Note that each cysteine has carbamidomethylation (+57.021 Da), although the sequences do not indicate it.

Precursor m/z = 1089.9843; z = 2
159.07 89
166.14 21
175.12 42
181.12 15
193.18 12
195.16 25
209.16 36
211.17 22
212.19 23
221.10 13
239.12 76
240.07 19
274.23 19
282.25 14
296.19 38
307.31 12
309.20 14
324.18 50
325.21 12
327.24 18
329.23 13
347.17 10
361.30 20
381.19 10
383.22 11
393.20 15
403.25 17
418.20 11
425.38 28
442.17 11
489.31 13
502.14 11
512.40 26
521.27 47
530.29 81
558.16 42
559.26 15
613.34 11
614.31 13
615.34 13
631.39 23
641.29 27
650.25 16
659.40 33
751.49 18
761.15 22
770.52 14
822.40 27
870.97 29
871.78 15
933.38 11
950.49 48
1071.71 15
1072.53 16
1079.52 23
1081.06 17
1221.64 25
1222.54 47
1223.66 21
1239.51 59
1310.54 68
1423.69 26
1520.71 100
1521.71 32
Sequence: FSWHTPLACEQATECSVR (99%)
Theoretical neutral mass: 2177.9623 Da
Matched intensity: 59%
Bonds covered: 14 of 17
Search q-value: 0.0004
Source protein: Cation-independent mannose-6-phosphate receptor (IGF2R, P11717)
Taxon: Homo sapiens
Specificity: one end was not made by the enzyme
Order not fixed by the main ion series: F1-H4
Ions assigned: y1+ at 175.12, y2+ at 274.23, y3+ at 361.30, y4+ at 521.27, y5+ at 650.25, y6+ at 751.49, y7+ at 822.40, y8+ at 950.49, y9+ at 1079.52, y10+ at 1239.51, y11+ at 1310.54, y12+ at 1423.69, y13+ at 1520.71, y13++ at 761.15, b4+ at 558.16, b5+ at 659.40, y8-NH3+ at 933.38, y10-NH3+ at 1222.54, b3-H2O+ at 403.25, b5-H2O+ at 641.29, a3+ at 393.20, a4+ at 530.29, a5+ at 631.39, a9+ at 1072.53, precursor-H2O++ at 1081.06, immonium W at 159.07, b4+ M+1 at 559.26, y10-NH3+ M+1 at 1223.66, y13+ M+1 at 1521.71

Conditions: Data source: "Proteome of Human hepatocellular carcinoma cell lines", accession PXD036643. Derived from Homo sapiens. Experimental condition: run type: fraction series; strain: HCCLM3; material: cultured cells; health: hepatocellular carcinoma; medium: DMEM with 10% fetal bovine serum; extract: whole-cell lysate tryptic peptides, high-pH reversed-phase fractionated; fraction: 5. The sample was digested using trypsin. MS instrument: Q Exactive HF | fragmentation: HCD. The fragment scans are low resolution (about ±0.5 m/z).